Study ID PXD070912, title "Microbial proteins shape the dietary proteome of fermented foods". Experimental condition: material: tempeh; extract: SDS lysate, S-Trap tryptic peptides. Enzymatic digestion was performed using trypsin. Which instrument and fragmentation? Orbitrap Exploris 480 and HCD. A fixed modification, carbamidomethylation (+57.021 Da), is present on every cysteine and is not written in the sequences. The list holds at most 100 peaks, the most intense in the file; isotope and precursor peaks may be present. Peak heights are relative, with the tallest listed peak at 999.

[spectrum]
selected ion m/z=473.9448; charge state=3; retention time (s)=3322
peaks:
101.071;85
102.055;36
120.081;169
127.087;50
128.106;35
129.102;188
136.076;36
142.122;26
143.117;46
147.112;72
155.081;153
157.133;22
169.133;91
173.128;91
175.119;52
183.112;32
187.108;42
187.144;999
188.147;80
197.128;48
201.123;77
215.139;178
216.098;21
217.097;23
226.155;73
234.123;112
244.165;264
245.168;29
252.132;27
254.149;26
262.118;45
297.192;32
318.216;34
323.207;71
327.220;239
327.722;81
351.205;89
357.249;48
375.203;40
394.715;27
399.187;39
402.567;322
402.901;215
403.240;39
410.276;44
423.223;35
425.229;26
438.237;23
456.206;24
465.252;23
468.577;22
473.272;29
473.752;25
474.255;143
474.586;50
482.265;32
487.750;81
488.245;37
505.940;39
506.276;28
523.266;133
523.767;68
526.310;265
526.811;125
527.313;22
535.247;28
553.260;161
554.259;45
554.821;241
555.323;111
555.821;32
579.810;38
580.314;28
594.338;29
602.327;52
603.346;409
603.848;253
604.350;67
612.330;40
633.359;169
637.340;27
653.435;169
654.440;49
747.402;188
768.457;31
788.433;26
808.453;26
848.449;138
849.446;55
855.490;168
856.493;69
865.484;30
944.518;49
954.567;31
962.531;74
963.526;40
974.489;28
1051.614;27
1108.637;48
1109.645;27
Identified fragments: 147.112 = y1+ | 244.165 = y2+ | 357.249 = y3+ | 653.435 = y6+ | 327.220 = y6++ | 768.457 = y7+ | 855.490 = y8+ | 954.567 = y9+ | 1051.614 = y10+ | 526.310 = y10++ | 1108.637 = y11+ | 554.821 = y11++ | 603.346 = y12++ | 402.567 = y12+++ | 215.139 = b2+ | 129.102 = y1-H2O+ | 226.155 = y2-H2O+ | 594.338 = y12-H2O++ | 197.128 = b2-H2O+ | 351.205 = b4-H2O+ | 187.144 = a2+ | 127.087 = int(PG-CO) | 155.081 = int(PG) | 187.108 = int(VS) | 252.132 = int(PGP) | 254.149 = int(GPV) | 297.192 = int(PAK) | 399.187 = int(PVSD) | 410.276 = int(PAKL) | 438.237 = int(PGPVS) | 553.260 = int(PGPVSD) | 188.147 = a2+ M+1 | 245.168 = y2+ M+1 | 327.722 = y6++ M+1 | 402.901 = y12+++ M+1 | 526.811 = y10++ M+1 | 527.313 = y10++ M+2 | 554.259 = int(PGPVSD) M+1 | 555.323 = y11++ M+1 | 555.821 = y11++ M+2 | 603.848 = y12++ M+1 | 604.350 = y12++ M+2 | 654.440 = y6+ M+1 | 856.493 = y8+ M+1 | 1109.645 = y11+ M+1
Potential peptides:
1. TLPGPVSDPAKLPK | 0.99
Modifications: none | Molecular formula: C65H110N16O19 | Calculated mass: 1418.8133 Da | Mass error: -0.5 ppm | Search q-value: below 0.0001 | Measured neutral mass: 1418.813 Da | Stretches of unproven order: T1-L2, P9-K11